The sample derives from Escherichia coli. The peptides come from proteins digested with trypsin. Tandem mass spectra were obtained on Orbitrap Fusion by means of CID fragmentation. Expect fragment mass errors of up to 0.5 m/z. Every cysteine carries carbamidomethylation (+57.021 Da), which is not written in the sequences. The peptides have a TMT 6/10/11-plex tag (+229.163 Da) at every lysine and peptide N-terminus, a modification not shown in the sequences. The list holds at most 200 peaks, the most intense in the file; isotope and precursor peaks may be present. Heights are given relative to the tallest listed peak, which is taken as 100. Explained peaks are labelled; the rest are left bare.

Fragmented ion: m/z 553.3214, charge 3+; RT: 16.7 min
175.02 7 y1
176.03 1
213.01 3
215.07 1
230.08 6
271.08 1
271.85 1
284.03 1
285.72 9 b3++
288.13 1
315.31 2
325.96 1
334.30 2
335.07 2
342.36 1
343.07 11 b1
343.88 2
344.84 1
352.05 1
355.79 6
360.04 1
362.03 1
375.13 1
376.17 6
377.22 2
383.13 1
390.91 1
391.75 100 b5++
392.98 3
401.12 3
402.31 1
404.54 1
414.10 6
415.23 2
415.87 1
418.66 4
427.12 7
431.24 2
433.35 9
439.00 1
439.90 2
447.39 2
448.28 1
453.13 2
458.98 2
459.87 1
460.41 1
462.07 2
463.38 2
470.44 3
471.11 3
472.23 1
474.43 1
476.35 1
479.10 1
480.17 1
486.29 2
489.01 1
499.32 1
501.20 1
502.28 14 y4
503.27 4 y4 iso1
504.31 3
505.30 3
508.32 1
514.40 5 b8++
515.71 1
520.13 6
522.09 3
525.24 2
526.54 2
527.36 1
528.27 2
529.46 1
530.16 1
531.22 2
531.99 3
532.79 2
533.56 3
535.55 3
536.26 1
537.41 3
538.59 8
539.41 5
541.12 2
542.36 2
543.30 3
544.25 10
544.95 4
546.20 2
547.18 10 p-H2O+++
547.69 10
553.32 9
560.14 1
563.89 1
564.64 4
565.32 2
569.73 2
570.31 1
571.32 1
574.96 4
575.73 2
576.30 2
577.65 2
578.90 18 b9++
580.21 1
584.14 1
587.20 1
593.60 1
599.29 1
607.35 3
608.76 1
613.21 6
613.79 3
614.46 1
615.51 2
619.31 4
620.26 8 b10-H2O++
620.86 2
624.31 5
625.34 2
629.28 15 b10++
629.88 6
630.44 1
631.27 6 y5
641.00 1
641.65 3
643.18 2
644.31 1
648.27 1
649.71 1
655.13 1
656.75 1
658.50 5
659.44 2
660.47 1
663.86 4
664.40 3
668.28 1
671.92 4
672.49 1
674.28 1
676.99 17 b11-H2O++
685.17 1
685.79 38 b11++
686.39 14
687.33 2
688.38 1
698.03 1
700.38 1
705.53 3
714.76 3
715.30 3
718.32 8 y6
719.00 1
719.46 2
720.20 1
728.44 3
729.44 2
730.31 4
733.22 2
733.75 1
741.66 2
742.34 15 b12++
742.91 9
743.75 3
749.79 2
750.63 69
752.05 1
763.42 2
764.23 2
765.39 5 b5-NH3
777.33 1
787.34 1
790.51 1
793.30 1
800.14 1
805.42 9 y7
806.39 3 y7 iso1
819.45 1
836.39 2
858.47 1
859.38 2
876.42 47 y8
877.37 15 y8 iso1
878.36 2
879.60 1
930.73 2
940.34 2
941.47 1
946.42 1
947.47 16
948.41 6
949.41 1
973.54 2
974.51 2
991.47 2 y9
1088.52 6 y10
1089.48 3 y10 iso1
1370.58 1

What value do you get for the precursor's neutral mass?
First m/z − 1.00728, then × 3: 1656.942 Da.

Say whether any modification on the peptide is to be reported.
No, none.

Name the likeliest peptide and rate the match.
IARPDASSETLIR (confidence 99%)